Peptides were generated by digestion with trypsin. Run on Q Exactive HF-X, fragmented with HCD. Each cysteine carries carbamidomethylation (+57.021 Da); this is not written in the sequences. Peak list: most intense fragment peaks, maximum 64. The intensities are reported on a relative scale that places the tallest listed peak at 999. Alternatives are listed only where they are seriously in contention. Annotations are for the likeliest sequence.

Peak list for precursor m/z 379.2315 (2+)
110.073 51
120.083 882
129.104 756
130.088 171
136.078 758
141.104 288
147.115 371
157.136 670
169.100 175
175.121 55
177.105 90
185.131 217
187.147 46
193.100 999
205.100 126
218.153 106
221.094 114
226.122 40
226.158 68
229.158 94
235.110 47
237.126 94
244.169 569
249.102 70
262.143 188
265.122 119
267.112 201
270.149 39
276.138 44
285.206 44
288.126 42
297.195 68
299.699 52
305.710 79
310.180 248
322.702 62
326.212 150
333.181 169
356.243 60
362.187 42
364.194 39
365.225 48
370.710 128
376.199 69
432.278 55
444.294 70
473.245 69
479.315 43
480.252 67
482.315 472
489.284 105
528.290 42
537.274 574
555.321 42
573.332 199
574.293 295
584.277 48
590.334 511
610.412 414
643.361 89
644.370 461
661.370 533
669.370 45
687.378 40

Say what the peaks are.
129.104  y1-H2O
130.088  y1-NH3
147.115  y1
157.136  a2
185.131  b2
226.158  y2-H2O
244.169  y2
555.321  y5-H2O
573.332  y5
644.370  y6

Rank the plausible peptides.
IAESLPK (0.90)

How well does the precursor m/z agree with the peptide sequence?
The expected m/z is 379.2264, making the error +13.6 ppm.

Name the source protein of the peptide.
Alpha/beta fold hydrolase (RAK27_00835, A0AAW9JUP3, Carnobacterium maltaromaticum), residues 150 to 156.

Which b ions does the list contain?
b2.